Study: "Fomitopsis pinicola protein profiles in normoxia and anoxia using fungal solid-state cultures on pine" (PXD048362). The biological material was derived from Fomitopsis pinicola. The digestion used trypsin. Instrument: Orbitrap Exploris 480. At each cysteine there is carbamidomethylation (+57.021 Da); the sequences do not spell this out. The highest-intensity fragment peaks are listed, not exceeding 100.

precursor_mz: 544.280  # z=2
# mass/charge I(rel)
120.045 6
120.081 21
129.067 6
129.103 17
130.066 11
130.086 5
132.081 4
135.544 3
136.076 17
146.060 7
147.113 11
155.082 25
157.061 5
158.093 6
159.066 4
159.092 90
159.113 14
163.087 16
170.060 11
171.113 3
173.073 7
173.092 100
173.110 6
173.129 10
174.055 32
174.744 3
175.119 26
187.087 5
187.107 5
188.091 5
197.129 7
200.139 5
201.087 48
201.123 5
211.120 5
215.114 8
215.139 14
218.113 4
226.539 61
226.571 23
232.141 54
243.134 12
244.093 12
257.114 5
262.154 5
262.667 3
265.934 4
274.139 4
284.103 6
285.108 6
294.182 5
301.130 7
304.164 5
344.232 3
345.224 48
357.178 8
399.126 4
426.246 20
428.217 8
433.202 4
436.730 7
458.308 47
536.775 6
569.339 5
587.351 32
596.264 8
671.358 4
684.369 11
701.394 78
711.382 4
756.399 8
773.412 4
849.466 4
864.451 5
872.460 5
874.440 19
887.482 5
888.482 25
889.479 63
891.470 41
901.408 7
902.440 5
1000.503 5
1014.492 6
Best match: AEWNELLGR (prob. 99%)
Mods: none; Intensity explained: 48%; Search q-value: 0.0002; Precursor neutral mass: 1086.545 Da
Fragment annotation:
- a2, 173.09
- immonium W, 159.09
- y6, 701.39
- y2, 232.14
- b2, 201.09
- y3, 345.22
- y4, 458.31
- y5, 587.35
- y1, 175.12
- internal EL-CO, 215.14
- internal NE, 244.09
- internal EL, 243.13
- y6-NH3, 684.37
- y2-NH3, 215.11
- internal NEL, 357.18
- internal WN, 301.13
- y1-NH3, 158.09
- y5-H2O, 569.34
- y5++, 294.18
- y7, 887.48
- internal LG, 171.11